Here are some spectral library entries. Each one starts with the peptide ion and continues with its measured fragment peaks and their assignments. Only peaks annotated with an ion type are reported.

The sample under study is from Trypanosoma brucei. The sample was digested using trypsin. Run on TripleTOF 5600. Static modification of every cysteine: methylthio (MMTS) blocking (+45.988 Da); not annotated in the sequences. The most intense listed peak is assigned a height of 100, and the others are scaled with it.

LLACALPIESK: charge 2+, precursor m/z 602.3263
147.113	1	y1
199.180	20	a2
211.145	1	internal LP
227.175	26	b2
234.147	3	y2
292.080	5	internal ACA
298.214	10	b3
334.125	2	internal LAC
340.185	3	internal PIE
345.173	3	y3-H2O
363.186	3	y3
405.163	4	internal LACA
419.209	1	a4
445.221	1	y8-NH3^2
447.205	3	b4
476.278	1	y4
490.249	3	a5
518.252	6	b5
555.322	2	y5-H2O
573.325	39	y5
574.336	4	y5+i
631.333	7	b6
686.412	15	y6
757.448	16	y7
906.443	32	y8
959.475	1	y9-H2O
977.480	100	y9
1090.567	6	y10
Match probability: 0.99

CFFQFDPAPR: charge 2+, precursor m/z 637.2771
120.081	12	imm. F
175.117	2	y1
255.145	5	y2-NH3
269.078	32	a2
272.172	6	y2
276.135	17	internal FQ
297.073	26	b2
343.208	2	y3
391.164	3	internal QFD
406.705	2	y7-H2O^2
423.204	4	internal FFQ
440.260	100	y4
444.138	12	b3
480.731	4	y8-NH3^2
538.232	5	internal FQFD
555.290	21	y5
572.201	7	b4
628.774	2	p-NH3^2
702.242	2	b5-NH3
702.353	66	y6
719.263	6	b5
812.411	3	y7-H2O
813.388	7	y7-NH3
830.412	35	y7
834.295	8	b6
959.455	3	y8-H2O
977.483	40	y8
1002.381	3	b8
Match probability: 0.99

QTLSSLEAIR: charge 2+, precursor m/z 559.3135
175.119	4	y1
202.120	2	a2
212.104	5	b2-H2O
213.088	1	b2-NH3
230.115	7	b2
288.204	4	y2
325.188	4	b3-H2O
326.173	6	b3-NH3
343.199	2	b3
359.241	13	y3
388.219	1	y7^2
412.220	2	b4-H2O
413.204	8	b4-NH3
430.226	1	b4
488.283	23	y4
500.238	2	b5-NH3
550.309	100	p-H2O^2
601.367	26	y5
613.316	2	b6-NH3
670.387	2	y6-H2O
688.400	41	y6
741.379	2	b7-H2O
742.356	3	b7-NH3
757.420	3	y7-H2O
775.432	66	y7
812.417	1	b8-H2O
813.399	3	b8-NH3
870.507	1	y8-H2O
888.514	48	y8
926.483	3	b9-NH3
971.553	2	y9-H2O
989.562	9	y9
Match probability: 0.99

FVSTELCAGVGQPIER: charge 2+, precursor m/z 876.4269
120.081	8	imm. F
175.118	6	y1
219.149	12	a2
243.136	3	internal EL
247.146	10	b2
300.118	8	internal STE-H2O
304.161	8	y2
316.166	8	b3-H2O
318.130	4	internal STE
334.178	4	b3
417.210	13	b4-H2O
431.219	5	internal STEL
497.265	6	y4-NH3
514.300	82	y4
546.253	8	b5-H2O
564.267	12	b5
642.355	19	y5
649.355	3	a6
677.349	14	b6
699.383	100	y6
798.439	19	y7
826.337	4	b7
855.473	76	y8
867.406	13	p-H2O^2
879.359	5	b8-H2O
897.382	8	b8
926.511	57	y9
954.403	13	b9
1035.448	6	b10-H2O
1053.475	15	b10
1075.501	100	y10
1110.522	3	b11
1188.591	51	y11
1238.543	17	b12
1317.637	29	y12
1418.674	8	y13
1505.711	49	y14
Match probability: 0.99

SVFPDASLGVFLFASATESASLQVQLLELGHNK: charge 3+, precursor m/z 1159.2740
120.079	90	imm. F
159.117	35	a2
187.111	35	b2
213.091	42	internal PD
284.128	27	internal PDA
334.169	36	b3
398.211	33	y3
455.236	35	y4
484.233	31	internal PDASL
541.256	33	internal PDASLG
568.324	48	y5
617.287	24	b6
697.360	78	y6
810.449	70	y7
923.535	38	y8
955.467	27	b10-H2O
973.505	31	b10
1051.593	62	y9
1113.567	35	y21-NH3^2
1150.655	87	y10
1151.643	31	y10+i
1178.615	23	y22^2
1261.673	32	y11-NH3
1278.735	39	y11
1330.223	46	y25^2
1386.787	27	y26^2
1391.773	38	y12
1430.270	23	y27^2
1430.757	62	y27^2+i
1478.822	100	y13
1549.886	31	y14
1571.802	76	y30^2
1636.915	31	y15
1765.917	46	y16
2503.306	31	y23
3142.627	82	y30
3289.700	42	y31
Match probability: 0.99

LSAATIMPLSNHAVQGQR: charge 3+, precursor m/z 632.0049
173.128	17	a2
201.124	15	b2
254.150	29	b3-H2O
272.163	16	b3
315.205	9	a4
343.199	14	b4
426.236	22	b5-H2O
444.242	11	b5
488.258	11	y4
539.322	12	b6-H2O
557.329	8	b6
587.327	11	y5
658.368	11	y6
670.359	10	b7-H2O
795.421	13	y7
996.507	21	y9
1189.610	10	y11-NH3
1206.634	72	y11
1337.673	69	y12
1450.759	49	y13
1551.803	91	y14
1622.844	40	y15
1675.854	7	y16-H2O
1693.881	61	y16
1780.915	25	y17
1893.992	100	p
Match probability: 0.99